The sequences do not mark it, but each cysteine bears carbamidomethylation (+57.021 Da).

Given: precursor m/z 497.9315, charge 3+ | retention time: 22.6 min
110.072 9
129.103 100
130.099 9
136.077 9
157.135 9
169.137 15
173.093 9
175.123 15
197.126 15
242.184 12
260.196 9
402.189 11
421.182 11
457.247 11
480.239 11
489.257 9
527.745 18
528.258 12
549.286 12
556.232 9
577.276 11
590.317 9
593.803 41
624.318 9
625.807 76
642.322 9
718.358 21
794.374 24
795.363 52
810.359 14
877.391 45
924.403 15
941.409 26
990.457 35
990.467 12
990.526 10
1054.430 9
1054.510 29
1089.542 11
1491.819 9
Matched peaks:
m/z 421.182: y3 +MDR
m/z 549.286: y4 +K
m/z 810.359: y6 +M[+15.9949]N
m/z 941.409: y7 +M
m/z 527.745: y8²⁺ +L
m/z 577.276: y9²⁺ +V
m/z 625.807: y10²⁺ +P
m/z 242.184: b2 +IK
m/z 593.803: y10-CH4SO²⁺
Leading candidate: IKPVLMM[+15.9949]NKMDR
Estimated confidence: 70%
Other contenders: IKPVLM[+15.9949]MNKMDR (25%)

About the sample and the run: The sample was sourced from Cyprinus carpio. Conditions of this sample: material: skin mucus; treatment: Ichthyophthirius multifiliis exposure by cohabitation; time: 9 days post-exposure; group: exposed 9 days. Enzyme: trypsin. Instrument used: TripleTOF 5600.